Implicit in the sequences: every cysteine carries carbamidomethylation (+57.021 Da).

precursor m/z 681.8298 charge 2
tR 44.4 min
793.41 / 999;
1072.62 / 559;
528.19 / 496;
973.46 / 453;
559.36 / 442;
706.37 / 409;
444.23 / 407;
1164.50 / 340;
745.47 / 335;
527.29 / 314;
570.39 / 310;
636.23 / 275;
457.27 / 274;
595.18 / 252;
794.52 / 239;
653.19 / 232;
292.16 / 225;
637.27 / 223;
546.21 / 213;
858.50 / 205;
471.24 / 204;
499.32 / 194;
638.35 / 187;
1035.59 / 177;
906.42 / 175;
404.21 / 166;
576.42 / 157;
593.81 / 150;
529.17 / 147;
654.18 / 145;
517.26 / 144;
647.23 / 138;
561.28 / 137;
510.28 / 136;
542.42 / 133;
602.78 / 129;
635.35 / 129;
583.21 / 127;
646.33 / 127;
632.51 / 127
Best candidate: VVEEISFDGPDR
How sure: 0.99
Close rivals: none found
Mods: none; Chemical formula: C59H91N15O22; Error: -0.9 ppm; Share of listed intensity explained: 39%; Observed mass: 1361.645 Da; Residues the ladder does not order: G9-R12
Peak labels:
ion	m/z
y4	444.23
b4	457.27
a5	542.42
y5	559.36
b5	570.39
y11++	632.51
y6	706.37
y7	793.41
y7 M+1	794.52
y8	906.42
y9	1035.59
y10	1164.50

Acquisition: Taxon: Trypanosoma cruzi Dm28c. Sample details: strain: Dm28c; genotype: wild type. Protease used: trypsin. The instrument was LTQ Orbitrap XL ETD. Low-resolution MS/MS; allow 0.5 m/z on fragment masses.